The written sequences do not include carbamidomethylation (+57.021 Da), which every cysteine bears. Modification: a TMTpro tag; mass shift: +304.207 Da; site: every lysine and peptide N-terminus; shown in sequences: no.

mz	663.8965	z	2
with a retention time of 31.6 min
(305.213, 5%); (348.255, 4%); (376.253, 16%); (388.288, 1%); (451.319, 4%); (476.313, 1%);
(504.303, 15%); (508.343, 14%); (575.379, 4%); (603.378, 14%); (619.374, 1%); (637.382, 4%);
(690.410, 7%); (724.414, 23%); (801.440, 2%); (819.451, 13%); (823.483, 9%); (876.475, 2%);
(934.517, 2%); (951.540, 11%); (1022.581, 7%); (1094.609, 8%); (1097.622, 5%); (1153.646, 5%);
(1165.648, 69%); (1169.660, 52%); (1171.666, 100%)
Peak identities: 451.32: y1 +K, 508.34: y2 +G, 637.38: y3 +E, 724.41: y4 +S, 823.48: y5 +V, 951.54: y6 +Q, 376.25: b1 +A, 603.38: b3 +QV, 690.41: b4 +S, 819.45: b5 +E, 876.48: b6 +G, 619.37: y3-18, 934.52: y6-17, 801.44: b5-18, 348.26: a1, 476.31: a2, 575.38: a3, 305.21: whole tag
Potential peptides:
#1 AQVSEGK (confidence 0.99)
PTMs: only the fixed ones
Elemental formula: C45[13C]14H101N11[15N]4O18
Monoisotopic mass: 1325.7800 Da
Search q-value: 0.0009
Taxon: Homo sapiens
Measured neutral mass: 1325.778 Da
Residues the ladder does not order: none

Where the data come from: Source organism: Homo sapiens. Recorded for this sample: run type: fraction series; extract: whole proteome (no phospho-enrichment); tmt channels: vehicle (DMSO) or ALK inhibitor (AL1), monoculture or coculture with fibroblasts, 4 replicates each; fraction: 12. Digestion protease: trypsin. Mass spectrometer used: Q Exactive.